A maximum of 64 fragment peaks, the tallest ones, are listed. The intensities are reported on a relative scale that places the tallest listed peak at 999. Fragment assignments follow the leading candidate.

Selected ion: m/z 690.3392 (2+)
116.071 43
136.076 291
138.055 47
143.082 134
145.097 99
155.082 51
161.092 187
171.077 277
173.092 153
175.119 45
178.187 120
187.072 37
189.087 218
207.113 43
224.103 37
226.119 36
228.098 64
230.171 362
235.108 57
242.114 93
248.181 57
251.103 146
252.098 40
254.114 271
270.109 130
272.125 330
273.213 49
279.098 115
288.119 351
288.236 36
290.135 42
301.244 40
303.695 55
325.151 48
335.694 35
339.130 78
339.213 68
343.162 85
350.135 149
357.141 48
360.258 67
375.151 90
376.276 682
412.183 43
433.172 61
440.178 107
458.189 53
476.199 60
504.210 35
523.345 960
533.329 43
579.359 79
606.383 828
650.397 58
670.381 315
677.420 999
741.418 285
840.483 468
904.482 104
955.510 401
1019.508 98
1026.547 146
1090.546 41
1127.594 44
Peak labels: imm Y = 136.076, a2 = 161.092, b2-H2O = 171.077, b2 = 189.087, cleaved tag = 230.171, int TAD-H2O = 270.109, b3-H2O = 272.125, int TAD = 288.119, b3 = 290.135, b4-H2O = 343.162, int ADY = 350.135, int STAD = 375.151, y1 = 376.276, b5-H2O = 458.189, b5 = 476.199, y2 = 523.345, y3-CH4SO = 606.383, y3 = 670.381, y4-CH4SO = 677.420, y4 = 741.418, y5-CH4SO = 840.483, y5 = 904.482, y6-CH4SO = 955.510, y6 = 1019.508, y7-CH4SO = 1026.547, y7 = 1090.546, y8-CH4SO = 1127.594
ID: TSTADYAM(ox)FK(tmt) (confident)
Formula: C58[13C]4H95N12[15N]O20S
Neutral mass: 1378.664 Da
Order not shown by the fragments: T1-S2

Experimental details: The analysed material came from Homo sapiens. Digestion: trypsin. Fragmentation: HCD; instrument: Q Exactive.